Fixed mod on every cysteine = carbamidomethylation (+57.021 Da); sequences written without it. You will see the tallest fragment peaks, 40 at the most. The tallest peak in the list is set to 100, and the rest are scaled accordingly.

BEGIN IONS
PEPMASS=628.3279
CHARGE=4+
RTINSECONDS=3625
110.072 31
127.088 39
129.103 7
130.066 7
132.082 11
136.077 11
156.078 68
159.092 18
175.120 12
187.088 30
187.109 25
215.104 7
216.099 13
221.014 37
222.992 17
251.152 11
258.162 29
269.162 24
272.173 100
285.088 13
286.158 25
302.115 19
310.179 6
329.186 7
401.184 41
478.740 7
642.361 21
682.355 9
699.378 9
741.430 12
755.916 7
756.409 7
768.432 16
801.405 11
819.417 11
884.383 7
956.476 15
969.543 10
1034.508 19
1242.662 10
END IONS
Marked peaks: 156.078 (y1 +H), 269.162 (y2 +L), 682.355 (y6), 819.417 (y7 +H), 956.476 (y8 +H), 478.740 (y8++), 699.378 (y12++), 755.916 (y13++ +L), 286.158 (b2 +VW), 401.184 (b3 +D), 251.152 (y2-H2O), 801.405 (y7-H2O), 884.383 (b8-NH3), 258.162 (a2), 187.109 (internal-DV-CO), 215.104 (internal-DV), 216.099 (internal-NT), 302.115 (internal-WD), 329.186 (internal-LNT), 110.072 (H immonium), 159.092 (W immonium)
Rank 1: VWDVNTGEVLNTLIHHNEAVLH - 0.90
Elemental formula: C112H172N32O34; Intensity explained: 50%; Backbone bonds with an ion: 9 of 21; Protein match: F-box/WD repeat-containing protein 11 (FBXW11, Q9UKB1)

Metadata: The sample originates from Homo sapiens. Peptide fragmentation: HCD.